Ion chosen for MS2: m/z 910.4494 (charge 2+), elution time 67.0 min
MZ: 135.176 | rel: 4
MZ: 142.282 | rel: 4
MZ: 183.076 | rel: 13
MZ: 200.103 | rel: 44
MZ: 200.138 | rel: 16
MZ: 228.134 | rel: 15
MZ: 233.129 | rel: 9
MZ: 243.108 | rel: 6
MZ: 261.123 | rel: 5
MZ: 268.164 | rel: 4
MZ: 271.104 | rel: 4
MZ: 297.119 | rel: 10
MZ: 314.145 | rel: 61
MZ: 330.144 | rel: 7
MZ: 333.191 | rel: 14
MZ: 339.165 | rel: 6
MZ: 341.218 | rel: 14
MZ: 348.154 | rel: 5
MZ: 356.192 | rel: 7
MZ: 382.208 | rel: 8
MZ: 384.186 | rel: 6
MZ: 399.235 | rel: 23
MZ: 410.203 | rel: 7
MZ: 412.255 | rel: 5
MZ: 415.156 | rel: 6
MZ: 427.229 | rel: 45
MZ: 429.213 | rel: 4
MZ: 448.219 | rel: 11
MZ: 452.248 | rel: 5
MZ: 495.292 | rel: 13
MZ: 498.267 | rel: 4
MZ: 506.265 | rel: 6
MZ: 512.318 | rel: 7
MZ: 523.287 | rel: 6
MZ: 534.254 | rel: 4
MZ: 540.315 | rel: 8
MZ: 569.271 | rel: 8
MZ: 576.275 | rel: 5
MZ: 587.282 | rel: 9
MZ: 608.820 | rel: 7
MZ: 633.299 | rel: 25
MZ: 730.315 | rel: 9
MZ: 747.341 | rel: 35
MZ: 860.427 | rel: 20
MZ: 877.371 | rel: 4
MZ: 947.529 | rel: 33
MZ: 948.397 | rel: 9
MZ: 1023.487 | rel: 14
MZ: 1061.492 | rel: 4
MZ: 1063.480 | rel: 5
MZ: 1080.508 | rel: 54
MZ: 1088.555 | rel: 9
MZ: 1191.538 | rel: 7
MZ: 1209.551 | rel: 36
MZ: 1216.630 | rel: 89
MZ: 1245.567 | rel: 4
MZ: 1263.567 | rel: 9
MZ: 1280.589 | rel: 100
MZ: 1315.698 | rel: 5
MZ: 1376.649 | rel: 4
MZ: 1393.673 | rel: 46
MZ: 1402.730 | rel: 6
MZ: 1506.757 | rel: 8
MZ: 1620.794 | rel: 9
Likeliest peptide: AQNLIAEGYINGQDWK [99%]
Mods: none
Theoretical neutral mass: 1818.8901 Da
Precursor mass error: -3.2 ppm
Intensity explained: 71%
Cleavages seen: 13 of 15
Order not fixed by the main ion series: A1-Q2, W15-K16
Peak identities:
b2-NH3: 183.076
b2: 200.103
int(NL-CO): 200.138
int(NL): 228.134
int(QN): 243.108
b3-NH3: 297.119
b3: 314.145
y2: 333.191
int(NLI): 341.218
int(QNL): 356.192
a4: 399.235
b4-NH3: 410.203
int(NLIA): 412.255
int(NGQD): 415.156
b4: 427.229
y3: 448.219
a5: 512.318
b5-NH3: 523.287
b5: 540.315
y4: 576.275
y5: 633.299
y6-NH3: 730.315
y6: 747.341
y7: 860.427
y8: 1023.487
y9-NH3: 1063.480
y9: 1080.508
y10-H2O: 1191.538
y10: 1209.551
y11-NH3: 1263.567
y11: 1280.589
y12-NH3: 1376.649
y12: 1393.673
y13: 1506.757
y14: 1620.794
Likely interfering peptide: GTPYSVPGDPTSQVLFR/2 at m/z 910.96, with y8 947.529, y11 1216.630, y12 1315.698, y13 1402.730

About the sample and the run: The sample was taken from Segatella baroniae B14. Sample details: strain: B14; material: cells; medium: M2-B. Digestion protease: trypsin. Data were collected with HCD fragmentation on Q Exactive HF.